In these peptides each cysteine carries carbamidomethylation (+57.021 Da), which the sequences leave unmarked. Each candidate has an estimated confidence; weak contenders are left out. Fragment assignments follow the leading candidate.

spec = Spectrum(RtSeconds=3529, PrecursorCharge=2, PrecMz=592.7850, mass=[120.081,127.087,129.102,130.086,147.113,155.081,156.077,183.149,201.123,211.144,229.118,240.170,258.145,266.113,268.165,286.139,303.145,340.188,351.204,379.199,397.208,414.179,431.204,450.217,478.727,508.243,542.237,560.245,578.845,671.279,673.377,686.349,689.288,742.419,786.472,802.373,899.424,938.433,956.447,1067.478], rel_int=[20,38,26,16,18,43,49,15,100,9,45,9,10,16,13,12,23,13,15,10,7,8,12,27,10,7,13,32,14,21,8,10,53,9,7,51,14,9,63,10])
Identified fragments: 156.08 -> y1 | 303.15 -> y2 | 431.20 -> y3 | 560.25 -> y4 | 689.29 -> y5 | 802.37 -> y6 | 899.42 -> y7 | 450.22 -> y7^2 | 956.45 -> y8 | 478.73 -> y8^2 | 229.12 -> b2 | 286.14 -> b3 | 414.18 -> y3-17 | 542.24 -> y4-18 | 671.28 -> y5-18 | 938.43 -> y8-18 | 1067.48 -> y9-18 | 201.12 -> a2 | 258.15 -> a3 | 127.09 -> internal GP-28 | 155.08 -> internal GP | 183.15 -> internal PL-28 | 211.14 -> internal PL | 268.17 -> internal GPL | 340.19 -> internal PLE | 397.21 -> internal EGPL | 120.08 -> Imm-F
Call: VEGPLEEQFH (high)
Modified residues: none; Monoisotopic mass: 1183.5510 Da; Mass error: +3.8 ppm; Share of listed intensity explained: 81%; Specificity: one end was not made by the enzyme; Order taken from the database: V1-E2

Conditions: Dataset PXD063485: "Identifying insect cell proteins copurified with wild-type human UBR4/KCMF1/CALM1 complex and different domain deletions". Organism of origin: Trichoplusia ni. The sample: strain: High Five cells; material: purified recombinant human UBR4/KCMF1/CALM1 complex with copurified insect proteins; extract: HisTrap affinity and size-exclusion purification. Enzyme: trypsin. MS instrument: Orbitrap Exploris 480 | fragmentation: HCD.